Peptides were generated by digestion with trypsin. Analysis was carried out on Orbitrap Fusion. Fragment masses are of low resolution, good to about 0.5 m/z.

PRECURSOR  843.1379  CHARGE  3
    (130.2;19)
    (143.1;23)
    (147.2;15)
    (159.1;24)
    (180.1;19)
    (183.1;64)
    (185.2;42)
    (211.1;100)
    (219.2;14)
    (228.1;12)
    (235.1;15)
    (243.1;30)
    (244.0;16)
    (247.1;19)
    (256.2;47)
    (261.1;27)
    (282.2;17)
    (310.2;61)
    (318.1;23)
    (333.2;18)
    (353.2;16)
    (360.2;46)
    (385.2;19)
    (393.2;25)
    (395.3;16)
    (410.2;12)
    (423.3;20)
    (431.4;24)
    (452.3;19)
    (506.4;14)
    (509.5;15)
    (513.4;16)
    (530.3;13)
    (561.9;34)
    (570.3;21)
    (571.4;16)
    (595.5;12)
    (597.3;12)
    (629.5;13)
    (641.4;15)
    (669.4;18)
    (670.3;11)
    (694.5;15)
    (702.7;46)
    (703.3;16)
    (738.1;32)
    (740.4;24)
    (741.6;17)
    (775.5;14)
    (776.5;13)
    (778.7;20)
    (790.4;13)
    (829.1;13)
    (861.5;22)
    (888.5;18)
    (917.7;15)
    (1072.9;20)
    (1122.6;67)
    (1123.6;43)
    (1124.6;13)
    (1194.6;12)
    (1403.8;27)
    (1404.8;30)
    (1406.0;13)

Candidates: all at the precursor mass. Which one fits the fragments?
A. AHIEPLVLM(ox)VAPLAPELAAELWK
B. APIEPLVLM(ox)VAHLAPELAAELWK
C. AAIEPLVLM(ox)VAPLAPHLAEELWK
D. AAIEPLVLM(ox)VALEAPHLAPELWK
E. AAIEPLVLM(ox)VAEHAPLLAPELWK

It's C: AAIEPLVLM(ox)VAPLAPHLAEELWK.

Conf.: confident
Fragment annotation: y1-NH3+ 130.2 | b2+ 143.1 | y1+ 147.2 | immonium W 159.1 | a3+ 228.1 | b3+ 256.2 | y2+ 333.2 | b4+ 385.2 | y8++ 513.4 | y9++ 561.9 | b6+ 595.5 | y10++ 597.3 | b7+ 694.5 | y12++ 702.7 | b14++ 703.3 | y13++ 738.1 | y6+ 775.5 | y14-H2O++ 778.7 | y7+ 888.5 | y16++ 917.7 | y9+ 1122.6 | y9+ 13C 1123.6 | y12+ 1403.8